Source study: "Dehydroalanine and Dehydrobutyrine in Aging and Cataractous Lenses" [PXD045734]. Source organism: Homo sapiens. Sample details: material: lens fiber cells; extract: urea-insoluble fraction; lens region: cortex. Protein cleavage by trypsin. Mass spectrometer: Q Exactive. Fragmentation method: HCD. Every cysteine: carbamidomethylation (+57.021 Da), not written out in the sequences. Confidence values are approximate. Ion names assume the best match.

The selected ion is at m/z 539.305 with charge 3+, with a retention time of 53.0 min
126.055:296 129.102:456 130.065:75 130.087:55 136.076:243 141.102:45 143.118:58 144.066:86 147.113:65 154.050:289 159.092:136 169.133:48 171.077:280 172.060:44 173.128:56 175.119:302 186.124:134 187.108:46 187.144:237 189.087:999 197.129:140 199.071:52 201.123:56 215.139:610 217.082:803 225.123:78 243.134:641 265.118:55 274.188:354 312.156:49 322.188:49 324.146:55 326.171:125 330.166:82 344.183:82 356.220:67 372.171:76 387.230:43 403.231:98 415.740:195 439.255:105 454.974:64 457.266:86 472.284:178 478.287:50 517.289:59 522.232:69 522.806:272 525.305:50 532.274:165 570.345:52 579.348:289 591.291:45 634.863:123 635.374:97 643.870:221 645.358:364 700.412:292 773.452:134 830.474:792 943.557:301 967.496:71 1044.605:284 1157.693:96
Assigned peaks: 189.087: a2 | 217.082: b2 | 830.474: y7 | 243.134: int(EL) | 215.139: int(LT) | 645.358: y5 | 274.188: y2 | 175.119: y1 | 943.557: y8 | 700.412: y12(2+) | 579.348: y10(2+) | 1044.605: y9 | 522.806: y9(2+) | 187.144: int(LT-28) | 643.870: y11(2+) | 415.740: y7(2+) | 472.284: y8(2+) | 532.274: y4 | 197.129: int(LT-18) | 773.452: y6 | 186.124: int(GK) | 326.171: int(ELT-18) | 634.863: y11-18(2+) | 403.231: y3 | 1157.693: y10 | 457.266: int(LELT) | 330.166: b3 | 344.183: int(ELT) | 225.123: int(EL-18) | 356.220: int(LEL) | 570.345: y10-18(2+) | 199.071: b2-18 | 312.156: b3-18 | 387.230: y6(2+)
Best match: SELELTLGKLEQ(deam)VR, 0.99
PTMs: deamidation on Q12 | Chemical formula: C70H122N18O25 | Calculated mass: 1614.8829 Da | Intensity explained: 73% | Bonds covered: 12 of 13 | Species: Homo sapiens | Order not shown by the fragments: S1-E2